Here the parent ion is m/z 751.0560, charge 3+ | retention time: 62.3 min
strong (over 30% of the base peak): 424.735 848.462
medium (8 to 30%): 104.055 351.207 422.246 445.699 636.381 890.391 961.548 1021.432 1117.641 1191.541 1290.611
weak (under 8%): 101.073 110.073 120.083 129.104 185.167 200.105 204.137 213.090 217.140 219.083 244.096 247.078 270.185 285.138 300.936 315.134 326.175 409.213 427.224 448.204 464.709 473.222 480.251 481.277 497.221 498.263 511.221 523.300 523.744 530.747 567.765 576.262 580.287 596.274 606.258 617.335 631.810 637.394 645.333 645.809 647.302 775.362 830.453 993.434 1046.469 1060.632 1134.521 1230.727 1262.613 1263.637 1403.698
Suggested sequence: FHYGAAQDMLGVIPDLTAFGK
Certainty: 99%
Not ruled out: -
Formula: C104H155N25O29S; Precursor error: +14.1 ppm; Intensity explained: 90%; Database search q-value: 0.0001; Order taken from the database: F1-H2, G4-A5, P14-D15, G20-K21
Peaks accounted for: 101.073 immonium Q, 104.055 immonium M, 110.073 immonium H, 120.083 immonium F, 129.104 y(1)-H2O, 200.105 internal AQ, 204.137 y(2), 213.090 internal PD, 219.083 internal DM-CO, 244.096 internal QD, 247.078 internal DM, 270.185 internal LGV, 285.138 b(2), 315.134 internal AQD, 326.175 internal IPD, 351.207 y(3), 422.246 y(4), 424.735 y(8)++, 427.224 internal PDLT, 445.699 b(8)++, 448.204 b(3), 481.277 y(9)++, 498.263 internal PDLTA, 511.221 b(9)++, 523.300 y(5), 567.765 b(10)++, 576.262 b(5), 596.274 b(11)++, 636.381 y(6), 645.333 internal PDLTAF, 645.809 b(12)++, 647.302 b(6), 775.362 b(7), 830.453 y(8)-H2O, 848.462 y(8), 890.391 b(8), 961.548 y(9), 993.434 a(9), 1021.432 b(9), 1117.641 y(11), 1134.521 b(10), 1191.541 b(11), 1230.727 y(12), 1262.613 a(12), 1290.611 b(12), 1403.698 b(13)

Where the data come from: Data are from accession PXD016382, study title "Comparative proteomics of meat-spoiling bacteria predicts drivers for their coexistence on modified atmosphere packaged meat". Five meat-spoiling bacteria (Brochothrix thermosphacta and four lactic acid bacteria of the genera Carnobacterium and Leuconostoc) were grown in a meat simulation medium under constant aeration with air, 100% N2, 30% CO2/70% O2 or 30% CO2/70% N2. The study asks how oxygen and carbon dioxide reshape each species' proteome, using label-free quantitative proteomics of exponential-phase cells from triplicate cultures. Digestion enzyme: trypsin. MS instrument: Q Exactive HF-X | fragmentation: HCD.